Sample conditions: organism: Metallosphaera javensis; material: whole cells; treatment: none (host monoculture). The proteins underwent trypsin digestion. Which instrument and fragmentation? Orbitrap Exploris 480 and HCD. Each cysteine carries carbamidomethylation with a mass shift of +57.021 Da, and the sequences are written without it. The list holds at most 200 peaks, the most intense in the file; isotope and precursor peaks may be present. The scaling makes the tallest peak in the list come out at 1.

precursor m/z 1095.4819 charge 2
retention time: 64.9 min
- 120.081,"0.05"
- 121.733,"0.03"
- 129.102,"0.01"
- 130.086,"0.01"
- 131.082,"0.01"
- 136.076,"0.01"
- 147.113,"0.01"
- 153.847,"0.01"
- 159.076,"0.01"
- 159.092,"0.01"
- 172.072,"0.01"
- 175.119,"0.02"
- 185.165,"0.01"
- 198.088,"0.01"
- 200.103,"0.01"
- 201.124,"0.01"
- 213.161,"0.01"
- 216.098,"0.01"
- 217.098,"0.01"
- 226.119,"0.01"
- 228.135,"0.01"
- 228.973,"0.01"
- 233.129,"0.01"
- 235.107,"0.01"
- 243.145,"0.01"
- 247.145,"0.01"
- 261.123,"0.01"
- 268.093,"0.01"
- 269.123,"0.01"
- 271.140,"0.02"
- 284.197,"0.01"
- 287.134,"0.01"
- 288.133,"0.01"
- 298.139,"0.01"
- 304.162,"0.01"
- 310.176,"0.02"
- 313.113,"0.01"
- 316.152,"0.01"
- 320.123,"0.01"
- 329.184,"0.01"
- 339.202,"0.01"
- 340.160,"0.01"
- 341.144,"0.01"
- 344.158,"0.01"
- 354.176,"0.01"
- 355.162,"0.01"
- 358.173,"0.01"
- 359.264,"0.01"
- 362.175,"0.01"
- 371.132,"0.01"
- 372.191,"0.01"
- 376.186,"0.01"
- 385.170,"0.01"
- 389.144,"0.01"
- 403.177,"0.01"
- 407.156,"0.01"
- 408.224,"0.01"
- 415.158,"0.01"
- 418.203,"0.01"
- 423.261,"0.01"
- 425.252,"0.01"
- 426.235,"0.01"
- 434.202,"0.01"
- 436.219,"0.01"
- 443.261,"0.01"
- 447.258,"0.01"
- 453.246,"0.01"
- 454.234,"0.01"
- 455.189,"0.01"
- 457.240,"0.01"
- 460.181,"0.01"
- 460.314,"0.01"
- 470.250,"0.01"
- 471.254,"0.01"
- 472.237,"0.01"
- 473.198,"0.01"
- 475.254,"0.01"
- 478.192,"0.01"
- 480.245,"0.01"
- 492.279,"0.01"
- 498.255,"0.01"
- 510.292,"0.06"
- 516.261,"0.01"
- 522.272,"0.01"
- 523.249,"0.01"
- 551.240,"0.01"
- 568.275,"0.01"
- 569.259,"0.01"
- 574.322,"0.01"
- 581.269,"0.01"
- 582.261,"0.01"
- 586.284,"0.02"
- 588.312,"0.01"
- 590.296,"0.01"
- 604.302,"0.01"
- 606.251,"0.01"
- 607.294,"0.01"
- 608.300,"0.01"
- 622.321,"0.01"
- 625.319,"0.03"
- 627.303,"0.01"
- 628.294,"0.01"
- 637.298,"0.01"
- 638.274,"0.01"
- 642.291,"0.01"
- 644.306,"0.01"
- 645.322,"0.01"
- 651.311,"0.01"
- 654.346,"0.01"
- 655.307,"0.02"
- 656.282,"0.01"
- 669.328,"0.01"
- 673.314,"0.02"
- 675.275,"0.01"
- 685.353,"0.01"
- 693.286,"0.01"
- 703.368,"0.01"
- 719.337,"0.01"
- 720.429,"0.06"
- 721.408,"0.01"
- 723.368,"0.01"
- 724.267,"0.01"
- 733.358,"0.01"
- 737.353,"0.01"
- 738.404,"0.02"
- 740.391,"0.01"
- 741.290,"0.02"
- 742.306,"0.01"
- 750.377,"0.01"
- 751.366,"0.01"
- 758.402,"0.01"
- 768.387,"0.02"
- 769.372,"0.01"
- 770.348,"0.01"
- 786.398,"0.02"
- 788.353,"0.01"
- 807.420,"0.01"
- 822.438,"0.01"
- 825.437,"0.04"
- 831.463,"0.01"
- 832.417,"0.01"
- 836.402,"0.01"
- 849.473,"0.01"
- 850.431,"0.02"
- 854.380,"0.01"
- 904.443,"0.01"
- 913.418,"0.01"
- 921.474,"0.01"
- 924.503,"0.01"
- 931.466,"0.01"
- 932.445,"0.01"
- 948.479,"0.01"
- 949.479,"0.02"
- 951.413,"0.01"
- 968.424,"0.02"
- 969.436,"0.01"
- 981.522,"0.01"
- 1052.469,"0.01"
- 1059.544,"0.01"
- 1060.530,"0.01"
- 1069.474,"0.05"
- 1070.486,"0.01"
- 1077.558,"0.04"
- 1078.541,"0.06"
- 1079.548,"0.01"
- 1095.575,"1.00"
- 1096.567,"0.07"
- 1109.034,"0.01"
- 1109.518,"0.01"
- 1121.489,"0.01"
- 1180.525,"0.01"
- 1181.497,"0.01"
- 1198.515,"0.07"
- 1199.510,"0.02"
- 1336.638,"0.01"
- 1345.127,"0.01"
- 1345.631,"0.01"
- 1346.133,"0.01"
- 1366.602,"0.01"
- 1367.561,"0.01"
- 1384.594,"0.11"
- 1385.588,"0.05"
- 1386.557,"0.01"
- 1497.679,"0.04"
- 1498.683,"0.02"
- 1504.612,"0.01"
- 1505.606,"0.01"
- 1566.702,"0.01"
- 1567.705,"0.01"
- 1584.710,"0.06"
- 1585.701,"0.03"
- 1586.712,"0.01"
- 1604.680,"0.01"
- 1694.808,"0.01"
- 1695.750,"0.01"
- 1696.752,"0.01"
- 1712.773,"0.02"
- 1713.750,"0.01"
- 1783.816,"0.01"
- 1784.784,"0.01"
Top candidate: GDFSAQSLWETNLCYNER (very strong)
Modified residues: only the fixed ones
Calculated mass: 2188.9484 Da
Precursor mass error: +0.4 ppm
Matched intensity: 25%
Bond coverage: 15 of 17
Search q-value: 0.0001
Stretches of unproven order: G1-F3
Identified fragments:
175.12  y1+
304.16  y2+
418.20  y3+
581.27  y4+
741.29  y5+
854.38  y6+
968.42  y7+
1069.47  y8+
1198.52  y9+
1384.59  y10+
1497.68  y11+
1584.71  y12+
1712.77  y13+
1783.82  y14+
320.12  b3+
407.16  b4+
478.19  b5+
606.25  b6+
693.29  b7+
1121.49  b10+
287.13  y2-NH3+
724.27  y5-NH3+
1181.50  y9-NH3+
1367.56  y10-NH3+
1566.70  y12-H2O+
1695.75  y13-NH3+
389.14  b4-H2O+
460.18  b5-H2O+
675.28  b7-H2O+
788.35  b8-H2O+
329.18  internal-QSL
434.20  internal-FSAQ
120.08  imm. F
136.08  imm. Y
159.09  imm. W
1070.49  y8+ isotope
1199.51  y9+ isotope
1385.59  y10+ isotope
1498.68  y11+ isotope
1567.71  y12-H2O+ isotope
1585.70  y12+ isotope
1586.71  y12+ 2nd isotope
1696.75  y13-NH3+ isotope